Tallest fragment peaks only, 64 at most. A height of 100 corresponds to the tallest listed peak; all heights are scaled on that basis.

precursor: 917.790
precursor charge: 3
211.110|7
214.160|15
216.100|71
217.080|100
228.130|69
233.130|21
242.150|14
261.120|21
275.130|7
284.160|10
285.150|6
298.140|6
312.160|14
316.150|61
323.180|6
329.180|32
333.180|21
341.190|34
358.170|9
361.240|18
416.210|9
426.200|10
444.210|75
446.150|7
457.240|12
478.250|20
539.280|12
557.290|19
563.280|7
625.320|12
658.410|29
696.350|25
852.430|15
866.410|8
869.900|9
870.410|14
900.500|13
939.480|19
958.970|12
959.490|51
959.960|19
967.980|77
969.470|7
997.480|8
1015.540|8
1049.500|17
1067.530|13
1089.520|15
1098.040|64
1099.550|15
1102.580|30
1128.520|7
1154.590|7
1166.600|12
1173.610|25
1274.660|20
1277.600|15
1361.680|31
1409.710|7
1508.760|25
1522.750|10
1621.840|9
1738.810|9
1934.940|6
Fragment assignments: 217.080 is b(2); 967.980 is y(18)²⁺; 444.210 is b(4); 1098.040 is y(20)²⁺; 316.150 is b(3); 341.190 is y(3); 696.350 is y(6); 261.120 is internal PY; 478.250 is y(4); 939.480 is y(9); 557.290 is b(5); 1049.500 is y(19)²⁺; 1089.520 is y(20)-NH3²⁺; 242.150 is internal QI; 1067.530 is y(10); 1166.600 is y(11); 958.970 is y(18)-H2O²⁺; 457.240 is internal PYPV; 625.320 is y(5); 539.280 is b(5)-H2O; 426.200 is b(4)-H2O; 284.160 is internal PVS; 1522.750 is y(14); 869.900 is y(16)²⁺; 1738.810 is y(16); 416.210 is a(4); 1154.590 is y(21)²⁺; 298.140 is b(3)-H2O; 323.180 is y(3)-H2O; 1934.940 is y(18)
Likeliest peptide: SEVQIPYPVSENNQVQSGVAFHHGK [confident]
Modifications: none; Share of listed intensity explained: 52%; Cleavages seen: 15 of 24; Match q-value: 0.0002; From protein: Squalene monooxygenase (Sqle, P52020); Location: 203-227; Protein's organism: Rattus norvegicus

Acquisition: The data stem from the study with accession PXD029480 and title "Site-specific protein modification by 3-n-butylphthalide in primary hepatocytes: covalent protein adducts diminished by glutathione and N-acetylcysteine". The sample was prepared from Rattus norvegicus. Proteins were proteolysed with trypsin. Spectra from Q Exactive HF-X.